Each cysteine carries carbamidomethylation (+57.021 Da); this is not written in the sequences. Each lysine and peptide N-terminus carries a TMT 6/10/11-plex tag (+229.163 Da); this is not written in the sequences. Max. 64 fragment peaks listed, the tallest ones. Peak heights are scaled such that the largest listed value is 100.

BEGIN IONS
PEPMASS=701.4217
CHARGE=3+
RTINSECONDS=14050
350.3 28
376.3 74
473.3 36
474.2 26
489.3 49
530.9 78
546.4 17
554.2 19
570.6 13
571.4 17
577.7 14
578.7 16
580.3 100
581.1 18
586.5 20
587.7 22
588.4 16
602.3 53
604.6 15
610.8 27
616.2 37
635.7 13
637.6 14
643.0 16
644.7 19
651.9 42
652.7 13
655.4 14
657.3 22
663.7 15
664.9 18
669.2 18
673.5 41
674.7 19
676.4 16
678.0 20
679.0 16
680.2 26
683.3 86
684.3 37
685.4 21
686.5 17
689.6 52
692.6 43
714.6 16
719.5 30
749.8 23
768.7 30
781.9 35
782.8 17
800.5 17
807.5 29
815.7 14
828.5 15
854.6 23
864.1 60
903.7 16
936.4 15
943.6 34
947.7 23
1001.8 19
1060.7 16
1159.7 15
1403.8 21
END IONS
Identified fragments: 376.3 -> y1 +K; 489.3 -> y2 +L; 602.3 -> y3 +L; 350.3 -> y4^2 +P; 828.5 -> y5 +E; 943.6 -> y6 +D; 578.7 -> y8^2 +LV; 651.9 -> y9^2 +M(ox); 815.7 -> y12^2 +LTL; 473.3 -> b3 +GVS; 586.5 -> b4 +L; 800.5 -> b6 +TL; 947.7 -> b7 +M(ox); 1060.7 -> b8 +L; 530.9 -> b8^2; 1159.7 -> b9 +V; 580.3 -> b9^2; 1403.8 -> b11 +DE; 807.5 -> b13^2 +PL; 864.1 -> b14^2 +L; 643.0 -> y9-H2O^2; 571.4 -> b9-H2O^2
Peptide candidates: {"GVSLTLM(ox)LVDEPLLK": "99%"}
Modified residues: oxidation on M7
Calculated monoisotopic mass: 2101.2474 Da
Precursor error: -2.0 ppm
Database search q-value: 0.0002
Protein: Triokinase/FMN cyclase (Tkfc, Q4KLZ6)
Residues: 311-325
Taxon: Rattus norvegicus
Precursor neutral mass: 2101.243 Da

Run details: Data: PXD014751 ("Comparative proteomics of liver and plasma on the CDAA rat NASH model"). Source species: Rattus norvegicus. Experimental condition: strain: Han Wistar (RjHan:WI); time: 12 weeks on diet; diet: CDAA and CSAA animals mixed in one TMT plex. The digest was prepared with trypsin. The spectra come from Orbitrap Fusion Lumos, and fragmentation was by CID. Fragments were measured at unit resolution, so match them within 0.5 m/z.